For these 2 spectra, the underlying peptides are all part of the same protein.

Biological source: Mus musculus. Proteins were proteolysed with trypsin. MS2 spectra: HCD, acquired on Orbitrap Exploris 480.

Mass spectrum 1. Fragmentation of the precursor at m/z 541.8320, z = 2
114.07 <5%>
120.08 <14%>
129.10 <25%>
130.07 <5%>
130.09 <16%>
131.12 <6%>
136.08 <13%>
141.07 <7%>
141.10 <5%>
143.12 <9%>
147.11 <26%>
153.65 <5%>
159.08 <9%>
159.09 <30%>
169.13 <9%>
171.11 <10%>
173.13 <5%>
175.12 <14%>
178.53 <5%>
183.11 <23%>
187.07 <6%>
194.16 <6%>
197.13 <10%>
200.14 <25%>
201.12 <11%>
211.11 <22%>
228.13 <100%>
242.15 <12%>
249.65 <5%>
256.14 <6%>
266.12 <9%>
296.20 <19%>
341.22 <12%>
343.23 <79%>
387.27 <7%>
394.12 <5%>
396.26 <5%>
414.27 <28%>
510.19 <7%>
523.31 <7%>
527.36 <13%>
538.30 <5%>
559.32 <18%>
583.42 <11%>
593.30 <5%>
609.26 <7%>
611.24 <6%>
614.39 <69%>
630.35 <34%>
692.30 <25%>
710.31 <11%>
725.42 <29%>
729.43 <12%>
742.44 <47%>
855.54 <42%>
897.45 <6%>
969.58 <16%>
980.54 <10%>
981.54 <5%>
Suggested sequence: LNIQSLAPVK
Conf.: high, 99%
Interpreted peaks:
147.11 → y(1)
343.23 → y(3)
414.27 → y(4)
527.36 → y(5)
614.39 → y(6)
742.44 → y(7)
855.54 → y(8)
969.58 → y(9)
228.13 → b(2)
341.22 → b(3)
129.10 → y(1)-H2O
130.09 → y(1)-NH3
396.26 → y(4)-H2O
725.42 → y(7)-NH3
211.11 → b(2)-NH3
538.30 → b(5)-H2O
200.14 → a(2)
169.13 → internal-PV-CO
173.13 → internal-SL-CO
183.11 → internal-SL-H2O
197.13 → internal-PV
201.12 → internal-SL
242.15 → internal-IQ
Likely interfering peptide: HQDEVTWVAGDVIR [z=3] - y(1) 175.12, b(2) 266.12, y(3) 387.27, y(5) 559.32, b(5) 609.26, y(6) 630.35, b(6) 710.31, y(7) 729.43

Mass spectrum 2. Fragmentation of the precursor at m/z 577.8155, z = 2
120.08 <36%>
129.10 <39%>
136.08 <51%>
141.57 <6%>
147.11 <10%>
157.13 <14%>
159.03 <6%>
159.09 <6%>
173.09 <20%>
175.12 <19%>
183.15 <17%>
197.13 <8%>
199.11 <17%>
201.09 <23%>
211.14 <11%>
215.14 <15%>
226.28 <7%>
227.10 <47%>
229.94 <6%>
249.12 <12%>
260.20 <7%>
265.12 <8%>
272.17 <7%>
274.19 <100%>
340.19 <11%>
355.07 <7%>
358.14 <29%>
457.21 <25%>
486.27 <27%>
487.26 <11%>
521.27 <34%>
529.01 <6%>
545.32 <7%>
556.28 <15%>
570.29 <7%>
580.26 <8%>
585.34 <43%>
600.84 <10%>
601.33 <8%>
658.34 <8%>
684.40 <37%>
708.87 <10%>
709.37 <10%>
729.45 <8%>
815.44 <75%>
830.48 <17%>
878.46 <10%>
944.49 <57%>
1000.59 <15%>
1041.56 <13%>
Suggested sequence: IPEMVVPDVR
Conf.: high, 99%
Interpreted peaks:
175.12 → y(1)
274.19 → y(2)
486.27 → y(4)
585.34 → y(5)
684.40 → y(6)
815.44 → y(7)
944.49 → y(8)
521.27 → y(9)++
211.14 → b(2)
340.19 → b(3)
183.15 → a(2)
197.13 → internal-VP
199.11 → internal-PE-CO
227.10 → internal-PE
358.14 → internal-PEM
457.21 → internal-PEMV
556.28 → internal-PEMVV

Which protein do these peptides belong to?
Periaxin (Prx, O55103).

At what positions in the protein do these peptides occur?
LNIQSLAPVK (127-136), IPEMVVPDVR (482-491).

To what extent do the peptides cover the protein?
20 out of 1391 residues (1%).